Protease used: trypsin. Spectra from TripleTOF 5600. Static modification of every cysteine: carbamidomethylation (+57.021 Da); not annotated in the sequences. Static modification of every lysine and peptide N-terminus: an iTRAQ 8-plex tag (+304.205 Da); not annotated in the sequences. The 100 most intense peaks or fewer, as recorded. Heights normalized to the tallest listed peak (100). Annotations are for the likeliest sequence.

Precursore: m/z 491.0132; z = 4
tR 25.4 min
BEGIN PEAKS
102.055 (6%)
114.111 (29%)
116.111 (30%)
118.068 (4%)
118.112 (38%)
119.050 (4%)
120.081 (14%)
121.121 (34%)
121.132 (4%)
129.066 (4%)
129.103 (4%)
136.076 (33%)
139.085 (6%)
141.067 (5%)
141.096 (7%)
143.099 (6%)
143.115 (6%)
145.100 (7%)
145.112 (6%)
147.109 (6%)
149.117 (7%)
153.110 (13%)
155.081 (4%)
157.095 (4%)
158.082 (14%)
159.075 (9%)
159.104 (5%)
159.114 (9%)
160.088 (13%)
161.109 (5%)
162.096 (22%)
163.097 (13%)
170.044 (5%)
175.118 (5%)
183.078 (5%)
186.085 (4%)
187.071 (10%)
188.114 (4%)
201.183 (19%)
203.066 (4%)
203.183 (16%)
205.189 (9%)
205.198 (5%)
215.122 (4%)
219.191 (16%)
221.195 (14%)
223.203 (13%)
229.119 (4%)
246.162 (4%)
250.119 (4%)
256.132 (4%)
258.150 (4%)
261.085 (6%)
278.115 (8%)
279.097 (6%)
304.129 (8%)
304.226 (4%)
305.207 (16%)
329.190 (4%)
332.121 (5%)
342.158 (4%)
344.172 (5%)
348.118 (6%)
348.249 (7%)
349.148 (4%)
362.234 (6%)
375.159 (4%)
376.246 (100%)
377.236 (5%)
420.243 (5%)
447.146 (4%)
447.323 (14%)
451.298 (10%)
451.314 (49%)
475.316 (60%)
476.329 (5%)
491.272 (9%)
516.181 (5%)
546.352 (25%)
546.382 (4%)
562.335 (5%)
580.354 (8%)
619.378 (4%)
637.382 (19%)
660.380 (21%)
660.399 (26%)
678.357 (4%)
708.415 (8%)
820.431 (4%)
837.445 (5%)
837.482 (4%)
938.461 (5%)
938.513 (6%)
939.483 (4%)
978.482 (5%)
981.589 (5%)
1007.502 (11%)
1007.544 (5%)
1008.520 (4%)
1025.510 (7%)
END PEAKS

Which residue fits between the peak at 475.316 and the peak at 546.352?
For a gap of 71.036, the match is alanine (A), with residue mass 71.037.

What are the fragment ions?
451.314 y1+, 580.354 y2+, 637.382 y3+, 708.415 y4+, 837.445 y5+, 376.246 b1+, 475.316 b2+, 546.352 b3+, 660.399 b4+, 1025.510 b7+, 619.378 y3-H2O+, 820.431 y5-NH3+, 1007.502 b7-H2O+, 348.249 a1+, 447.323 a2+, 129.066 AG internal, 159.075 GE-CO internal, 186.085 AN internal, 187.071 GE internal, 203.066 DS internal, 229.119 VE internal, 279.097 YD internal, 349.148 ANY internal, 102.055 E immonium, 136.076 Y immonium, 114.111 reporter, 116.111 reporter, 118.112 reporter, 121.121 reporter

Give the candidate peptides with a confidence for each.
AVANYDSVEAGEK [0.99]

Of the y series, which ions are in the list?
y1, y2, y3, y4 and y5.

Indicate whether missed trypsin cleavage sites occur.
None present.

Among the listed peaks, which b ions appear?
b1, b2, b3, b4 and b7.